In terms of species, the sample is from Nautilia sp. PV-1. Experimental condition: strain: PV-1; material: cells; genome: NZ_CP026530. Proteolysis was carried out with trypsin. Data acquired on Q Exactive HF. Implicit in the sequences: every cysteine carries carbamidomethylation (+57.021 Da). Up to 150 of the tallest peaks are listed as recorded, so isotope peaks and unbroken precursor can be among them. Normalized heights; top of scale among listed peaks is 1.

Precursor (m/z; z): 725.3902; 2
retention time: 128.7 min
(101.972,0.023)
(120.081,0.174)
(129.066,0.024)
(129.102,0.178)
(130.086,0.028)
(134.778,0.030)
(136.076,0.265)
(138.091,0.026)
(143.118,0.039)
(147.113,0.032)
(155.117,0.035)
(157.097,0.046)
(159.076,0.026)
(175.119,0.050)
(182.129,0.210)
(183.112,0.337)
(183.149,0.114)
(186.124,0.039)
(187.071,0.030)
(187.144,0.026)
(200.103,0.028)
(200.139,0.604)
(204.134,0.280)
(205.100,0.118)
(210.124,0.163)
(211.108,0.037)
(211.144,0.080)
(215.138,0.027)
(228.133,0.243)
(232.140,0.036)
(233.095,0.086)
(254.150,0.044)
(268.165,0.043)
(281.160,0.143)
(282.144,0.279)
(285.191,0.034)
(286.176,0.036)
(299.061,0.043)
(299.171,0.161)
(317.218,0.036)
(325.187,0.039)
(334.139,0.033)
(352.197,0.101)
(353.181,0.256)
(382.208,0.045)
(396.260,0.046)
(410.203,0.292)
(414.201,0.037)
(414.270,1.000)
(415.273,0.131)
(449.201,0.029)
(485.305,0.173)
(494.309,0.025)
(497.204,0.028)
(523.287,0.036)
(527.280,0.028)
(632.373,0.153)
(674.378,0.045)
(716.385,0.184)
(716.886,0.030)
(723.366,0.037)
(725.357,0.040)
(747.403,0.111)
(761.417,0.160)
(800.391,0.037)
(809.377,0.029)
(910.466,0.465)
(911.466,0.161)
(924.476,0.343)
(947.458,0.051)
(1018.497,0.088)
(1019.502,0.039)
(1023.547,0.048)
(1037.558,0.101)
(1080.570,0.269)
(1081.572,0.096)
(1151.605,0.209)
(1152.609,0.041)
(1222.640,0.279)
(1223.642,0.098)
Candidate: QVAAGIYDFAPLGK 0.99
PTMs: none | Mass error: -0.4 ppm | Share of listed intensity explained: 77% | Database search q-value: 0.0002 | From protein: Proline--tRNA ligase (proS, B9LA07) | Measured neutral mass: 1448.766 Da | Order not shown by the fragments: Q1-V2
Explained peaks:
y1	147.11
y2	204.13
y3	317.22
y4	414.27
y5	485.31
y6	632.37
y7	747.40
y8	910.47
y9	1023.55
y10	1080.57
y11	1151.61
y12	1222.64
b2	228.13
b3	299.17
y1-H2O	129.10
y1-NH3	130.09
y2-H2O	186.12
y4-H2O	396.26
b2-H2O	210.12
b2-NH3	211.11
b3-H2O	281.16
b3-NH3	282.14
b4-H2O	352.20
b4-NH3	353.18
b5-NH3	410.20
b6-NH3	523.29
b8-H2O	800.39
b9-H2O	947.46
b10-H2O	1018.50
a2	200.14
p-H2O 2+	716.39
internal AG	129.07
internal PL-CO	183.15
internal AAG	200.10
internal PL	211.14
internal PLG	268.17
internal DFA	334.14
internal GIYD	449.20
internal YDFA	497.20
Imm-F	120.08
Imm-Y	136.08
y4 13C	415.27
p-H2O 2+ 13C	716.89
y8 13C	911.47
b10-H2O 13C	1019.50
y10 13C	1081.57
y11 13C	1152.61
y12 13C	1223.64